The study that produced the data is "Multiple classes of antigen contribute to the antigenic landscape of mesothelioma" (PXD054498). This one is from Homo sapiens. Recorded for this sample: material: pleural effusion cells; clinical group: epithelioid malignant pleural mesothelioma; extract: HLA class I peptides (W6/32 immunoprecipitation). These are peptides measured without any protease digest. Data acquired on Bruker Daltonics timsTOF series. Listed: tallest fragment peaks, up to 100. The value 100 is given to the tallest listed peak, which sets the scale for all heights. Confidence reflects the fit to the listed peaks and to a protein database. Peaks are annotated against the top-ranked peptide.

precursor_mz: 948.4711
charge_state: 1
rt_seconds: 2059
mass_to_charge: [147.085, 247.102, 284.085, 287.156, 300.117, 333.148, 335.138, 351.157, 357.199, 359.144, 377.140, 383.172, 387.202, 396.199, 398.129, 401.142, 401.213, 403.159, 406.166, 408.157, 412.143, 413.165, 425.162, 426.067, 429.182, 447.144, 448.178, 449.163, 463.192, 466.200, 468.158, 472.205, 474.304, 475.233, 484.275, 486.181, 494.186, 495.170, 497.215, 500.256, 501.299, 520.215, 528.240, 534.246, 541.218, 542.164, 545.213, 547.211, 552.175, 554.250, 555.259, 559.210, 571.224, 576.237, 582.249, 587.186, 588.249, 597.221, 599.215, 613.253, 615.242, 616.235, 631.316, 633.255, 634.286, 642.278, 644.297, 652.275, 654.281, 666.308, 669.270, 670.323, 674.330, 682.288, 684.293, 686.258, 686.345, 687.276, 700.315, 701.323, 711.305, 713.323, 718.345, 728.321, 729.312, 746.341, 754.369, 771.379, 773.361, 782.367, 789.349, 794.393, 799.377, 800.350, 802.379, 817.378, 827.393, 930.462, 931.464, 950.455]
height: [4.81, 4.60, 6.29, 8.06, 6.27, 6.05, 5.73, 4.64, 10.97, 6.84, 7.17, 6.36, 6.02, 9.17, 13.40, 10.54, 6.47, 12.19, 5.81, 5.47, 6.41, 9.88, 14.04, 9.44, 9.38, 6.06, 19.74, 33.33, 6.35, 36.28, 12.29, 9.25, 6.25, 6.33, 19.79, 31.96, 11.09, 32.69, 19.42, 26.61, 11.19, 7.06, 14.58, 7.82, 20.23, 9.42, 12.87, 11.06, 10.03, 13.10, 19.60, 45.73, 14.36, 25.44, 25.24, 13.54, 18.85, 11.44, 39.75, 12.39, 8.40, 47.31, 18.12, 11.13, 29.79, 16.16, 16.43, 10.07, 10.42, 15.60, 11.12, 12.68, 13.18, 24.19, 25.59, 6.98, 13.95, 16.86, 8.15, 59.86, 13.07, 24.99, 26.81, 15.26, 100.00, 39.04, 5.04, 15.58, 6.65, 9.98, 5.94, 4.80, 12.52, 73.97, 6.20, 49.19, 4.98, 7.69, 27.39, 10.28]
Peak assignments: b4 (448.178), y5-NH3 (484.275), y5 (501.299), b5-NH3 (559.210), b5 (576.237), b6-H2O (615.242), b6-NH3 (616.235), b6 (633.255), a7 (718.345), b7-NH3 (729.312), b7 (746.341), b8-NH3 (800.350), b8 (817.378), precursor-H2O (930.462)
Best hit: FADNQGLAL
Reliability: firm
Modifications: none
Calculated mass: 947.4712 Da
Precursor mass error: -7.8 ppm
Intensity explained: 29%
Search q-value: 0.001
From protein: Protein phosphatase 1 regulatory subunit 3B (PPP1R3B, Q86XI6)
Residues: 65-73
Taxon: Homo sapiens